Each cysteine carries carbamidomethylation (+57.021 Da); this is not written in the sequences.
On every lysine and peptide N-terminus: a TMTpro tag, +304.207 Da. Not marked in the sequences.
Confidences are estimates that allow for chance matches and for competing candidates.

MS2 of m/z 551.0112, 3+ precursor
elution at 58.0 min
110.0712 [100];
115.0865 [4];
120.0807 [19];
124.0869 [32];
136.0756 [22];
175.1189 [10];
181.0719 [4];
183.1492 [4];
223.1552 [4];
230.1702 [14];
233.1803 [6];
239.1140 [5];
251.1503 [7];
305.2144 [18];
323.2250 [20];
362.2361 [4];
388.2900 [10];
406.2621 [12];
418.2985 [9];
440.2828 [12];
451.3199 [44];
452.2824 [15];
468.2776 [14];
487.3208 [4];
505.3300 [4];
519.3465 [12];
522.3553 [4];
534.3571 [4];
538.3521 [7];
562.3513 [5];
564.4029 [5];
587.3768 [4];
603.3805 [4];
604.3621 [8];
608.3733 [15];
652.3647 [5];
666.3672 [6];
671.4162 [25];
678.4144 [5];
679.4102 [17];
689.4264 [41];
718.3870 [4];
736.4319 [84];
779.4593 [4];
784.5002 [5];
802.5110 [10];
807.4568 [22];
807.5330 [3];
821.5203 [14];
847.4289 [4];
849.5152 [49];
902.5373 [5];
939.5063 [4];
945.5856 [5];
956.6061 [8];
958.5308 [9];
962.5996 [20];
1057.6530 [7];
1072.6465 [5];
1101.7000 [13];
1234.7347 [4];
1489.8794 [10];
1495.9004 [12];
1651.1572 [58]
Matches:
  FVGAGIIHTK: 0.99
PTMs: only the fixed ones; Mass error: +0.2 ppm; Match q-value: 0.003; Protein: AP-2 complex subunit alpha-2 (Ap2a2, P18484); Protein positions: 887-896; Measured neutral mass: 1650.012 Da; Termini: one end was not made by the enzyme; Residues whose order the peaks leave open: V2-G3, H8-T9
Identified fragments:
ion	m/z
y1	451.3199
y3	689.4264
y4	802.5110
b1	452.2824
b3	608.3733
b4	679.4102
b5	736.4319
b6	849.5152
b7	962.5996
y2-H2O	534.3571
y3-H2O	671.4162
y4-H2O	784.5002
a6	821.5203
internal IH-CO	223.1552
internal HT	239.1140
internal IH	251.1503
Imm-H	110.0712
Imm-F	120.0807
whole tag	305.2144

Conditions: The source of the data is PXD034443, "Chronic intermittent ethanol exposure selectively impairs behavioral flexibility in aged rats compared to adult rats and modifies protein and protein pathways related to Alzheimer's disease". Derived from Rattus norvegicus. Recorded for this sample: material: hippocampus; time: young adult (8 weeks old at start); tmt mix: ethanol gavage and water gavage rats; fraction: 21. Peptides were produced with trypsin as the protease. Instrument = Q Exactive HF.